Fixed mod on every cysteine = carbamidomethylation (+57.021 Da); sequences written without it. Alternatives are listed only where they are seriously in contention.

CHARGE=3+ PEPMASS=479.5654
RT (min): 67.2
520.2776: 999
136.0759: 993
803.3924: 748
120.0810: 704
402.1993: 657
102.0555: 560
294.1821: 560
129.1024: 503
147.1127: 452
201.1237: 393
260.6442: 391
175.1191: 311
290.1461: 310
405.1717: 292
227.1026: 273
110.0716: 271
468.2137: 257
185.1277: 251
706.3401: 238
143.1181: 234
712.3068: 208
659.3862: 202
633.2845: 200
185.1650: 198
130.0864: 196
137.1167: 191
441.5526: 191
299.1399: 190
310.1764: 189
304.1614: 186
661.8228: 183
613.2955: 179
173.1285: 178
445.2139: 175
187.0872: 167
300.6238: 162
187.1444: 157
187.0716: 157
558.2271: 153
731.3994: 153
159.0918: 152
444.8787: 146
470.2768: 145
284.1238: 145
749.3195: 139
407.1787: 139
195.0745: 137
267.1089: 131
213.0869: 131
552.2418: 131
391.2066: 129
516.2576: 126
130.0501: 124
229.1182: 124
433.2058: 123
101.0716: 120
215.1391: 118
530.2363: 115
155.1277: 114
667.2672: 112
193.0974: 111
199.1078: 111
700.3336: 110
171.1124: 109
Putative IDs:
  NPGVHEPGEPEFK | confident, 99%
Mods: none | Elemental formula: C64H93N17O21 | Calculated mass: 1435.6732 Da | Share of listed intensity explained: 45% | Bond coverage: 7 of 12 | Precursor neutral mass: 1435.674 Da | Stretches of unproven order: G3-E6, G8-E9, P10-E11
Annotated peaks: 147.11: y1, 294.18: y2, 520.28: y4, 260.64: y4^2, 706.34: y6, 803.39: y7, 402.20: y7^2, 613.30: y11^2, 661.82: y12^2, 441.55: y12^3, 129.10: y1-18, 130.09: y1-17, 195.07: b2-17, 284.12: internal EPG, 391.21: internal PGVH, 102.06: imm. E, 110.07: imm. H, 120.08: imm. F

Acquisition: The sample was obtained from Homo sapiens. Conditions of this sample: material: FFPE prostate tissue; extract: whole cell protein extract; method: super-SILAC spike-in, SAX fractionation, Q Exactive. Spectra were acquired by HCD fragmentation.